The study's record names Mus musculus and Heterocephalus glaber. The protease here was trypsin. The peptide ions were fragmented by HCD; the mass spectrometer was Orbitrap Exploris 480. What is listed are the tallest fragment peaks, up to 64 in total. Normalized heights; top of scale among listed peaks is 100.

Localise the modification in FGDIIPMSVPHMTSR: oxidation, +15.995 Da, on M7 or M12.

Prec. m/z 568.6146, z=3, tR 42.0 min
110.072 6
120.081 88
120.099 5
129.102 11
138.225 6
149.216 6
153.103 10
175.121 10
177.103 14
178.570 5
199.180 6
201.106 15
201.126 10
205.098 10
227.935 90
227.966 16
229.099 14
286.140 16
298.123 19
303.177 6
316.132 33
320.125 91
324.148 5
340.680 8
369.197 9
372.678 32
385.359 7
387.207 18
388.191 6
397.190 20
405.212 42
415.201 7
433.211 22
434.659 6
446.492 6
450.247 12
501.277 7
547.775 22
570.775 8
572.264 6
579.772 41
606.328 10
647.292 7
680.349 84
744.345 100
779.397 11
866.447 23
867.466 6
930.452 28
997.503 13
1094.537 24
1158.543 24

ion(s): y6 2+ at 372.678, y6 at 744.345 and y8 at 930.452 | fits: M12 | does not fit: M7. M12 carries the modification: FGDIIPMSVPHM[Oxidation]TSR.

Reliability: secure
Labelled peaks: y1 175.121, y5 647.292, y5 2+ 324.148, y6 744.345, y6 2+ 372.678, y8 930.452, y10 1158.543, y10 2+ 579.772, b2 205.098, b3 320.125, b4 433.211, y6-CH4SO 680.349, y6-CH4SO 2+ 340.680, y8-CH4SO 866.447, y10-CH4SO 1094.537, y10-CH4SO 2+ 547.775, y10-H2O 2+ 570.775, b4-H2O 415.201, a2 177.103, a4 405.212, int. PM-CO 201.106, int. PM 229.099, int. GDI 286.140, int. PMS-H2O 298.123, int. PMS 316.132, immonium H 110.072, immonium F 120.081